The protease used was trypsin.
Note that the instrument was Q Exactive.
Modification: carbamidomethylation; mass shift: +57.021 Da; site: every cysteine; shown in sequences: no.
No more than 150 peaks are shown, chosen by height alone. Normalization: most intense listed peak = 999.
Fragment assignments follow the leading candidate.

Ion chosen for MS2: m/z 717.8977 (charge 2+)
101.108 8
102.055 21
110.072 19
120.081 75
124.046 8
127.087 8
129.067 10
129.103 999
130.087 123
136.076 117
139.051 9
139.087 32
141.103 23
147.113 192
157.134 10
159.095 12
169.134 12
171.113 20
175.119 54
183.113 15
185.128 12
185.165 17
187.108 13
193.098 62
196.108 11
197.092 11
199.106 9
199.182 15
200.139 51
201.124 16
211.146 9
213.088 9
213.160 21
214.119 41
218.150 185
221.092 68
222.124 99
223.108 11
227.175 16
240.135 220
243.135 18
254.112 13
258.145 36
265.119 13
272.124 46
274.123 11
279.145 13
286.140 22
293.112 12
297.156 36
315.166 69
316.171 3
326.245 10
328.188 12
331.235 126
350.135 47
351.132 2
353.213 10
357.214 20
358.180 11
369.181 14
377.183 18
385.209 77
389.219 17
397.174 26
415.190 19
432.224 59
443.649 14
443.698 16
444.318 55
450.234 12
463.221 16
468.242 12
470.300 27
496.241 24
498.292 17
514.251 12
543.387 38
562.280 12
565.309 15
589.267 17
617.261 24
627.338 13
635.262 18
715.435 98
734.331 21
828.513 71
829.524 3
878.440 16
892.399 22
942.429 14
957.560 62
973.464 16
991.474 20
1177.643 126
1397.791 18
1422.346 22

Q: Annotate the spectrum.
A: y(1) 147.113, y(2) 218.150, y(3) 331.235, y(4) 444.318, y(5) 543.387, y(7) 715.435, y(8) 828.513, y(9) 957.560, y(11) 1177.643, b(2) 258.145, b(3) 315.166, b(8) 892.399, b(9) 991.474, b(9)++ 496.241, y(1)-H2O 129.103, y(1)-NH3 130.087, y(2)-H2O 200.139, y(2)-NH3 201.124, b(2)-H2O 240.135, b(3)-H2O 297.156, b(5)-H2O 589.267, b(9)-H2O 973.464, a(1) 102.055, int(LA-CO) 157.134, int(LG) 171.113, int(LA) 185.128, int(VL-CO) 185.165, int(GY-CO) 193.098, int(LL-CO) 199.182, int(VL) 213.160, int(GY) 221.092, int(LL) 227.175, int(EL) 243.135, int(YE-CO) 265.119, int(GDV) 272.124, int(LGD) 286.140, int(YE) 293.112, int(VLL) 326.245, int(DVL) 328.188, int(GYE) 350.135, int(LGDV) 385.209, int(GYEL) 463.221, imm(K) 101.108, imm(Y) 136.076, b(3) M+1 316.171, y(8) M+1 829.524

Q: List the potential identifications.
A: EKGYELGDVLLAK
Certainty: firm, 99%
Next best: none

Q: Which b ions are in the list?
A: b2, b3, b8 and b9.